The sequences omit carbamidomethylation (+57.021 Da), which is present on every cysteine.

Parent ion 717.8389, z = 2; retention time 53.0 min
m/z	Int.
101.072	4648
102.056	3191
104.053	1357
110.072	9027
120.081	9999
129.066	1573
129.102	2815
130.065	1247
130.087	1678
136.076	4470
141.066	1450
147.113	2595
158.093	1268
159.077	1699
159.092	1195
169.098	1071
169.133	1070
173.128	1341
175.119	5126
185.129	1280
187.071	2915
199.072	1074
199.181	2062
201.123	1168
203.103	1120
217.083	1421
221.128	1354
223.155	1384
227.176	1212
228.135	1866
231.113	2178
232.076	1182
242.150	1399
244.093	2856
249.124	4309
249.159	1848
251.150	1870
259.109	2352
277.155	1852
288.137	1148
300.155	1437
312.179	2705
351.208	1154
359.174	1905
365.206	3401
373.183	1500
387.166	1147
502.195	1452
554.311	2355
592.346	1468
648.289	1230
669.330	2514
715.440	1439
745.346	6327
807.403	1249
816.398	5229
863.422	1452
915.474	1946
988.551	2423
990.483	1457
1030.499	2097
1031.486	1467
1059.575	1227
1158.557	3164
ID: EFGADVFDLEHR
Est. probability: 99%
Other contenders: none in contention
Chemical formula: C64H91N17O21
Error: +4.0 ppm
Matched intensity: 41%
Bonds covered: 8 of 11
Marked peaks: 102.056 = a1, 110.072 = immonium H, 120.081 = immonium F, 158.093 = y1-NH3, 175.119 = y1, 244.093 = internal GAD, 249.124 = a2, 259.109 = b2-H2O, 312.179 = y2, 387.166 = b4-H2O, 502.195 = b5-H2O, 554.311 = y4, 669.330 = y5, 816.398 = y6, 915.474 = y7, 1030.499 = y8, 1158.557 = y10

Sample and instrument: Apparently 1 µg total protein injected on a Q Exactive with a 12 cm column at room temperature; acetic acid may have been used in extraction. The digestion used trypsin. Method used for fragmentation: HCD.